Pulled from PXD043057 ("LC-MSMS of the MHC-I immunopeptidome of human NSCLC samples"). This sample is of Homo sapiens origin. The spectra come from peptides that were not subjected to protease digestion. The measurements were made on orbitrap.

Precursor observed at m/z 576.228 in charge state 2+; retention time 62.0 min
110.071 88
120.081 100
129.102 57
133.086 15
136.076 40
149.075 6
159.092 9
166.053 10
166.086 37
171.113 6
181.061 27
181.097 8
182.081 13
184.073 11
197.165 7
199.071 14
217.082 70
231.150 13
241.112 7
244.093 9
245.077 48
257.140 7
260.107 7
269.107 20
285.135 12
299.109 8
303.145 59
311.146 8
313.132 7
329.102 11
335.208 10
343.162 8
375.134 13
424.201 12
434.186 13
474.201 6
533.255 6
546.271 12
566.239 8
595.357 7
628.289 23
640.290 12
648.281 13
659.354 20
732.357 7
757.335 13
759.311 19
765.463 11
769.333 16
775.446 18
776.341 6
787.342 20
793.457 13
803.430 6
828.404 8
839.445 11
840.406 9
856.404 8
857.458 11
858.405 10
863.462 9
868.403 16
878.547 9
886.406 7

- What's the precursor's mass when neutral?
  Taking the proton mass 1.00728 off the m/z and then multiplying by 2 gives 1150.441 Da.

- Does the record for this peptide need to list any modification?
  Negative.

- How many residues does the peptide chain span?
  Its length is 9 residues.

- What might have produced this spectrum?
  DEMQDVMHF
Probability correct: 99%
Alternative assignments: none in contention

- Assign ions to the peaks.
  * 166.086 = y1
* 303.145 = y2
* 434.186 = y3
* 533.255 = y4
* 648.281 = y5
* 776.341 = y6
* 245.077 = b2
* 285.135 = y2-H2O
* 759.311 = y6-NH3
* 217.082 = a2
* 241.112 = internal MH-CO
* 244.093 = internal QD
* 260.107 = internal MQ
* 269.107 = internal MH
* 343.162 = internal QDV
* 375.134 = internal MQD
* 474.201 = internal MQDV
* 110.071 = imm(H)
* 120.081 = imm(F)

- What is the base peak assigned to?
  The peak at m/z 120.081 is assigned to imm(F), which represents the immonium ion of phenylalanine.

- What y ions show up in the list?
  y1, y2, y3, y4, y5 and y6.

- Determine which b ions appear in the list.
  b2.